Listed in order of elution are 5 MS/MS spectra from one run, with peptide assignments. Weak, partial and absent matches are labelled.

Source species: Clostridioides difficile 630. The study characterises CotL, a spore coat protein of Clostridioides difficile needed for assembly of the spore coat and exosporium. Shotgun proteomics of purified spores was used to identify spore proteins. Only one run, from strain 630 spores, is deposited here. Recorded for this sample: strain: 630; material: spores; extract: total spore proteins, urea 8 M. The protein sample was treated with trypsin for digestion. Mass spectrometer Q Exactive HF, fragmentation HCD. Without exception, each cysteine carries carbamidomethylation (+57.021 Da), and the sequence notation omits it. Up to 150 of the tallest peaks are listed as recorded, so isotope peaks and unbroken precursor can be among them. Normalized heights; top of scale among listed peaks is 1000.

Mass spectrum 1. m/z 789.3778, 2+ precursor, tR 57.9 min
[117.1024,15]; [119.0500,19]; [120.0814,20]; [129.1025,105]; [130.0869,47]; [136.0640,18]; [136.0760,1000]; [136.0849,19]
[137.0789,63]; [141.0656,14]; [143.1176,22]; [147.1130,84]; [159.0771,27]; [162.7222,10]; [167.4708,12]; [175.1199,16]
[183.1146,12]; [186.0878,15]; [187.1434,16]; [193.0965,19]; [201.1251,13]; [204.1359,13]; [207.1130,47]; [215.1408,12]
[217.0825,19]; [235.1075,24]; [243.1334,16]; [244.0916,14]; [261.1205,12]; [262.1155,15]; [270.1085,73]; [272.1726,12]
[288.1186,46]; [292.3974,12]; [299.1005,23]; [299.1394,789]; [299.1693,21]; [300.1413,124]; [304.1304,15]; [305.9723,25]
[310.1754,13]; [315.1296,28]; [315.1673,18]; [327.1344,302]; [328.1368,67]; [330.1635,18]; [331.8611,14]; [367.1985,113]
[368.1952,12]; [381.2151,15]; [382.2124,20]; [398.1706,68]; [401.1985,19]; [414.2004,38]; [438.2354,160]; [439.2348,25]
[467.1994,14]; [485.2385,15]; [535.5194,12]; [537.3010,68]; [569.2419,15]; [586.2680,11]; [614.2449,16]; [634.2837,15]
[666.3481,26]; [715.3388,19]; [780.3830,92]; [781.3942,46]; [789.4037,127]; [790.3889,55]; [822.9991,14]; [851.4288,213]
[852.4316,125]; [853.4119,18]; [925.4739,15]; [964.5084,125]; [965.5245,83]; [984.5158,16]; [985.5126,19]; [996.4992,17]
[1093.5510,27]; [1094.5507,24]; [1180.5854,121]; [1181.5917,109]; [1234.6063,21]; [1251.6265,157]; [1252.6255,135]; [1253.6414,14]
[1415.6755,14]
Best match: not identified

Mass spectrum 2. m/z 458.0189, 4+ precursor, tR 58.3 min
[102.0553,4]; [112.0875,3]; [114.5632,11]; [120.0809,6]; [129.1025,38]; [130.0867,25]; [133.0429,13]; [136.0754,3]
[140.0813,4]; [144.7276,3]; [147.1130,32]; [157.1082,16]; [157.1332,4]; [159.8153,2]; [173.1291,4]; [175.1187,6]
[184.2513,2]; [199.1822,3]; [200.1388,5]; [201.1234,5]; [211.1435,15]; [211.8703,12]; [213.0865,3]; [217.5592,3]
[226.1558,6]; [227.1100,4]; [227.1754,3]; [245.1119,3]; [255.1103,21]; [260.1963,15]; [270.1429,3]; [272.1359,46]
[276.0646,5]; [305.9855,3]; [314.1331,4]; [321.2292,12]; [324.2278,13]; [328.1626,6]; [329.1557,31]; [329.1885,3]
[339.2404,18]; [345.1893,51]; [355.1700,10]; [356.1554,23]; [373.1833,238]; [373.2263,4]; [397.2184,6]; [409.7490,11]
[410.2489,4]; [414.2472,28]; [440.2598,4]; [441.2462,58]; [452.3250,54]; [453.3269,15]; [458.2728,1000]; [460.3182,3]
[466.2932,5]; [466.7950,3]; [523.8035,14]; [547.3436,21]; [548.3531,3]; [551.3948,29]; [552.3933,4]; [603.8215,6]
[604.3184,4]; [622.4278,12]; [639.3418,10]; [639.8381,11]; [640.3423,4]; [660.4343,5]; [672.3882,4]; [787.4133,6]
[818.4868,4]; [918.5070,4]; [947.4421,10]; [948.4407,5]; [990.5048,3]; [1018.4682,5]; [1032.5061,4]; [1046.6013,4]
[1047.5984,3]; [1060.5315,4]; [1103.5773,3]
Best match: KPLLVACDIYRPAAIK at M+1 [99%]
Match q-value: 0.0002
Organism: Clostridioides difficile
Peak annotations:
| m/z | ion |
|---|---|
| 112.09 | imm R-17 |
| 129.10 | y1-18 |
| 130.09 | y1-17 |
| 133.04 | imm C(cam) |
| 136.08 | imm Y |
| 147.11 | y1 |
| 226.16 | b2 |
| 260.20 | y2 |
| 321.23 | b3-18 |
| 324.23 | internal PLL |
| 339.24 | b3 |
| 409.75 | y7^2 |
| 410.25 | y7^2 13C |
| 452.33 | b4 |
| 453.33 | b4 13C |
| 466.29 | y8^2 |
| 466.80 | y8^2 13C |
| 523.80 | y9^2 |
| 551.39 | b5 |
| 552.39 | b5 13C |
| 603.82 | y10^2 |
| 604.32 | y10^2 13C |
| 622.43 | b6 |
| 639.34 | y11^2 |
| 639.84 | y11^2 13C |
| 640.34 | y11^2 13C2 |
| 818.49 | y7 |
| 1046.60 | y9 |
| 1047.60 | y9 13C |

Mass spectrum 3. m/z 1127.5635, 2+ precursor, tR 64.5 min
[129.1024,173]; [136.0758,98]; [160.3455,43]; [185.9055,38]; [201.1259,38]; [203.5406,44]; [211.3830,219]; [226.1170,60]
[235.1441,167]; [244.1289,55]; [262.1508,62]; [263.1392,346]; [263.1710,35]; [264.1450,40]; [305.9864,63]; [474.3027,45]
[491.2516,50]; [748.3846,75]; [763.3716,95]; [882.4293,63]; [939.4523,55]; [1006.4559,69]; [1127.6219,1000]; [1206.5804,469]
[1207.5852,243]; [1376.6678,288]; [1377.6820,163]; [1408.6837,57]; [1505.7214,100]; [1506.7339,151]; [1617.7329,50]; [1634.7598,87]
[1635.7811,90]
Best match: VYIDKEEGISLNECELVSR at M+1 [99%]
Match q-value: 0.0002
Organism: Clostridioides difficile
Peak annotations:
| m/z | ion |
|---|---|
| 136.08 | imm Y |
| 235.14 | a2 |
| 244.13 | internal DK |
| 262.15 | y2 |
| 263.14 | b2 |
| 264.15 | b2 13C |
| 474.30 | y4 |
| 491.25 | b4 |
| 748.38 | b6 |
| 763.37 | y6 |
| 939.45 | y16^2 |
| 1006.46 | y8 |
| 1206.58 | y10 |
| 1207.59 | y10 13C |
| 1376.67 | y12 |
| 1377.68 | y12 13C |
| 1505.72 | y13 |
| 1506.73 | y13 13C |
| 1617.73 | y14-17 |
| 1634.76 | y14 |

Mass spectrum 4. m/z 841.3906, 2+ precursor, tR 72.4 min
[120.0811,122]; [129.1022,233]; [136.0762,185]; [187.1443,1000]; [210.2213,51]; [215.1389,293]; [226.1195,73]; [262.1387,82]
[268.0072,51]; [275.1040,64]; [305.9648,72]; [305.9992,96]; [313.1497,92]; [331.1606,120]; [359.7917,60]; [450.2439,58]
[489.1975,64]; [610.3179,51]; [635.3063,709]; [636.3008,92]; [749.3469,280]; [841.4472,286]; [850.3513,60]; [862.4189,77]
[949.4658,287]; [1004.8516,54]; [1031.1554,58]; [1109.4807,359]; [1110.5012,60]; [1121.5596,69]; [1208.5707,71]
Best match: TLSN(deam)GVCSLNPFEDK [90%]
Organism: Clostridioides difficile
Peak annotations:
| m/z | ion |
|---|---|
| 120.08 | imm F |
| 129.10 | y1-18 |
| 187.14 | a2 |
| 215.14 | b2 |
| 262.14 | y2 |
| 489.20 | internal PFED |
| 635.31 | y5 |
| 749.35 | y6 |
| 862.42 | y7 |
| 949.47 | y8 |
| 1109.48 | y9 |
| 1208.57 | y10 |

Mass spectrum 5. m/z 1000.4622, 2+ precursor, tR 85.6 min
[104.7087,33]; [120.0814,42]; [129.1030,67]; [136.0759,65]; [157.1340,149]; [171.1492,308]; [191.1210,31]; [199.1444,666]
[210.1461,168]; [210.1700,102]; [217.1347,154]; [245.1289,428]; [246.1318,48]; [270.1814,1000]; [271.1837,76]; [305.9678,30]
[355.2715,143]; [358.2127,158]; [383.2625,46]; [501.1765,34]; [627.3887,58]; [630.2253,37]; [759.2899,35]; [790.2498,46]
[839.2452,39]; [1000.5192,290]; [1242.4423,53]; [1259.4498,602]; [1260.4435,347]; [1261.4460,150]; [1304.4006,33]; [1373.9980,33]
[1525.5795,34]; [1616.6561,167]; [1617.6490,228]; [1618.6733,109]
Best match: VVAIPFIPCNECEYCK at M+1 [90%]
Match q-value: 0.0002
Organism: Clostridioides difficile
Peak annotations:
| m/z | ion |
|---|---|
| 120.08 | imm F |
| 129.10 | y1-18 |
| 136.08 | imm Y |
| 171.15 | a2 |
| 199.14 | b2 |
| 217.13 | internal PF-28 |
| 245.13 | internal PF |
| 246.13 | internal PF 13C |
| 270.18 | b3 |
| 271.18 | b3 13C |
| 355.27 | a4 |
| 358.21 | internal IPF |
| 383.26 | b4 |
| 501.18 | internal PCNE |
| 627.39 | b6 |
| 630.23 | y9^2 |
| 790.25 | internal PCNECE |
| 1259.45 | y9 |
| 1260.44 | y9 13C |
| 1261.45 | y9 13C2 |
| 1616.66 | y12 |
| 1617.65 | y12 13C |